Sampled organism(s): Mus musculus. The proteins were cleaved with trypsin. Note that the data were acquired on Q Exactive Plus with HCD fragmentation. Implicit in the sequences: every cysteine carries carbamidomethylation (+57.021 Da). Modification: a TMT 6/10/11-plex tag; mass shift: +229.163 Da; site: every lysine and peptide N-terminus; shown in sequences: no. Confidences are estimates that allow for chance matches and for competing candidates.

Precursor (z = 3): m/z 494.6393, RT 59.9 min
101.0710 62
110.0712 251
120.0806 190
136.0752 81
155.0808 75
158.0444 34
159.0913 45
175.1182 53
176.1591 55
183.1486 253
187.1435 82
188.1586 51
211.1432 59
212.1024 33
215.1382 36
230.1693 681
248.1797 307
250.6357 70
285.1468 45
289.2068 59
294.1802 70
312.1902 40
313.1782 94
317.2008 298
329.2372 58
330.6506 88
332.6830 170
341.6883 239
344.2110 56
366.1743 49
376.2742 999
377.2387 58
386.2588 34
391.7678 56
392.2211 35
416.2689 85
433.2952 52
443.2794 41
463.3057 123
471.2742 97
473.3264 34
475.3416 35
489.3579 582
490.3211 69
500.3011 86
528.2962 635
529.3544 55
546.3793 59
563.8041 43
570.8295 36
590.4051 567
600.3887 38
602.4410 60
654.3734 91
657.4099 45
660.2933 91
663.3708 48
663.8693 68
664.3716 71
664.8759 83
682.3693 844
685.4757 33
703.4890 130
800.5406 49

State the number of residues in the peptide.
11 amino acid residues.

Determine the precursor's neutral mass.
(m/z − 1.00728) × 3 = 1480.896 Da.

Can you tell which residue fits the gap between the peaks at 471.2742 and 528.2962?
Observed 57.0220, residue mass 57.0215, matched to glycine (G).

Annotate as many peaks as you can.
376.2742 → y1 +K
489.3579 → y2 +L
590.4051 → y3 +T
703.4890 → y4 +L
800.5406 → y5 +P
317.2008 → b1 +S
471.2742 → b3 +PG
528.2962 → b4 +G
682.3693 → b6 +PG
685.4757 → y4-18
391.7678 → y5-18^2+
289.2068 → a1
386.2588 → a2
443.2794 → a3
500.3011 → a4
654.3734 → a6
155.0808 → PG internal
183.1486 → PL-28 internal
187.1435 → LT-28 internal
211.1432 → PL internal
212.1024 → PGG internal
215.1382 → LT internal
294.1802 → PLT-18 internal
312.1902 → PLT internal
366.1743 → PGGPG internal
230.1693 → intact tag

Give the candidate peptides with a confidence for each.
SPGGPGPLTLK
Confidence: secure

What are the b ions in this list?
b1, b3, b4 and b6.

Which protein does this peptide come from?
Zyxin (Zyx, Q62523), residues 336 to 346.

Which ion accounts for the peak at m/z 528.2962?
The ion b4 accounts for m/z 528.2962: the first 4 residues (SPGG), charge 1+.